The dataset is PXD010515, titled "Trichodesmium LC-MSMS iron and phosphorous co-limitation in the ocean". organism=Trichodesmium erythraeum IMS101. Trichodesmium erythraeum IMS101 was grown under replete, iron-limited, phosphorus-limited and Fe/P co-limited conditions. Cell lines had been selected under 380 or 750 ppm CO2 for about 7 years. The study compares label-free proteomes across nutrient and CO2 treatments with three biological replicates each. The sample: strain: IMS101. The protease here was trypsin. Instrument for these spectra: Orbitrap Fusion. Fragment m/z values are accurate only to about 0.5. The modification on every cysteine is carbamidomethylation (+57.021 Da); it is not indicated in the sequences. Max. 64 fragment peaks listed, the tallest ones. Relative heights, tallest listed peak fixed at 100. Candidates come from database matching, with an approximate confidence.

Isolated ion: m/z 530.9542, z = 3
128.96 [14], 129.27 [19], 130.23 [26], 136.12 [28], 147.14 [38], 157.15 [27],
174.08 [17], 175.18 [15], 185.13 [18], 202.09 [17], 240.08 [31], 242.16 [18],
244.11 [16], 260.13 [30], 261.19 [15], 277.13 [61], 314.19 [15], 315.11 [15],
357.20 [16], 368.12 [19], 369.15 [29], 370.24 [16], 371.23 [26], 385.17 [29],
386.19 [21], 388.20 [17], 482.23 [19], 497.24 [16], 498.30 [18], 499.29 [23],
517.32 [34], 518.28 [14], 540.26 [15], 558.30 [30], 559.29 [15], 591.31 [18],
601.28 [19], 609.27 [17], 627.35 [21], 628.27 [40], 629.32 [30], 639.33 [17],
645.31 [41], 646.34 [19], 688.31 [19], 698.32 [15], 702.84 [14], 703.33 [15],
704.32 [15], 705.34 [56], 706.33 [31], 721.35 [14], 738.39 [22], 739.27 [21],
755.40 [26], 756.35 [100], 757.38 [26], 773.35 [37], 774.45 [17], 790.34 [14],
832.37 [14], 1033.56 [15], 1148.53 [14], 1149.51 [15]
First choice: NSLKDFLQQEQLK [99%]
Calculated mass: 1589.8413 Da | Precursor error: -0.3 ppm | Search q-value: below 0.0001 | Source protein: Threonine--tRNA ligase (thrS, Q115S7)
What each peak is: 147.14 = y1 | 260.13 = y2 | 388.20 = y3 | 517.32 = y4 | 645.31 = y5 | 773.35 = y6 | 1033.56 = y8 | 1148.53 = y9 | 639.33 = y10²⁺ | 202.09 = b2 | 558.30 = b5 | 705.34 = b6 | 242.16 = y2-H2O | 371.23 = y3-NH3 | 499.29 = y4-H2O | 627.35 = y5-H2O | 628.27 = y5-NH3 | 755.40 = y6-H2O | 756.35 = y6-NH3 | 540.26 = b5-H2O | 174.08 = a2 | 518.28 = y4+i | 646.34 = y5+i | 706.33 = b6+i | 757.38 = y6-NH3+i | 774.45 = y6+i